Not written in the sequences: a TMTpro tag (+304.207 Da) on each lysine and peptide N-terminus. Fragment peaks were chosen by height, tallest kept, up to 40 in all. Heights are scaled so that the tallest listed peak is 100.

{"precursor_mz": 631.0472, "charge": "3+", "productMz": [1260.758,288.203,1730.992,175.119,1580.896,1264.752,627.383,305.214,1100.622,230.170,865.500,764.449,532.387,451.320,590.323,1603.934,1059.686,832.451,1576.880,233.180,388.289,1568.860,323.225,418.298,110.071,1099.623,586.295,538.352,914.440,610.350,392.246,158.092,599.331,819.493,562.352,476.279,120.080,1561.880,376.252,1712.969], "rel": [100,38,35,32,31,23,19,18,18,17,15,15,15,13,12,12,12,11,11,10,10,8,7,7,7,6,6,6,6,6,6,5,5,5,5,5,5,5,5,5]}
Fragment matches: y1 +R = 175.12, y2 +L = 288.20, y5 +PLE = 627.38, y6 +K = 1059.69, b2 +GN = 476.28, b3 +N = 590.32, b5 +LE = 832.45, b6 +K = 1264.75, b9 +PLE = 1603.93, y1-NH3 = 158.09, intact tag = 305.21
Best candidate: GNNLEKPLELR, probability 0.99
Modifications: only the fixed ones
Molecular formula: C71[13C]14H145N19[15N]4O24
Calculated mass: 1890.1184 Da
Precursor error: +0.7 ppm
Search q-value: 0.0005
Protein's organism: Mus musculus
Observed mass: 1890.120 Da
Stretches of unproven order: G1-N2, L4-E5, P7-E9

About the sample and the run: The sample was taken from Mus musculus. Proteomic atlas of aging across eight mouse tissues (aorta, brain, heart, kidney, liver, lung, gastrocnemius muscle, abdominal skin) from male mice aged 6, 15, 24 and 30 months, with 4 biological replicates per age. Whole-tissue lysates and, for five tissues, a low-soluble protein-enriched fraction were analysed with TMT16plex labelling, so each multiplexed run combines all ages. Conditions of this sample: strain: C57BL/6J; genotype: wild type; mixed in run: ages 6, 15, 24 and 30 months. Digestion: trypsin. Measured on Orbitrap Fusion Lumos.